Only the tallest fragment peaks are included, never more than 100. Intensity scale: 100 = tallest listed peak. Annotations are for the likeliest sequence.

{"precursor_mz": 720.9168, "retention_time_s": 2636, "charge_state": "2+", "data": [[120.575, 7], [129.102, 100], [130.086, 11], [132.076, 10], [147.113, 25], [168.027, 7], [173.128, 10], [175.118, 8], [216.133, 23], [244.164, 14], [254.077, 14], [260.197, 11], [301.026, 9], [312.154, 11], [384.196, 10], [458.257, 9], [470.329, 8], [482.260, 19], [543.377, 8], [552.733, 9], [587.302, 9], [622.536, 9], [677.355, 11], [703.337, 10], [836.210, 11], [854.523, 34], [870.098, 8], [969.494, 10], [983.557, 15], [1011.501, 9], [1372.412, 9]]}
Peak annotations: 147.11 y1, 260.20 y2, 543.38 y5, 854.52 y8, 458.26 b4, 587.30 b5, 969.49 b9, 129.10 y1-18, 130.09 y1-17, 173.13 a2, 312.15 internal PVD, 482.26 internal PVDAV
Peptide call: LSKEEPVDAVLIK (firm)
Formula: C65H113N15O21
Calculated mass: 1439.8235 Da
Error: -3.1 ppm
Share of listed intensity explained: 56%
Backbone bonds with an ion: 6 of 12
Protein match: Corrinoid adenosyltransferase (yvqK, A0A0K2GBC6)
Protein positions: 150-162
Organism: Nitrospira moscoviensis
Precursor neutral mass: 1439.819 Da

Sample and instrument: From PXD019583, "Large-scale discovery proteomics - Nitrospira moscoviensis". Organism(s): Nitrospira moscoviensis. Experimental condition: run type: fraction series; strain: M-1; genome: NZ_CP011801.1; material: cells; medium: NOB mineral salts medium with nitrite; setting: membrane bioreactor, steady state; extract: soluble protein fraction, high pH reversed-phase fractionated; fraction: high pH fraction 2. The sample was digested using trypsin. The measurements were made on Q Exactive.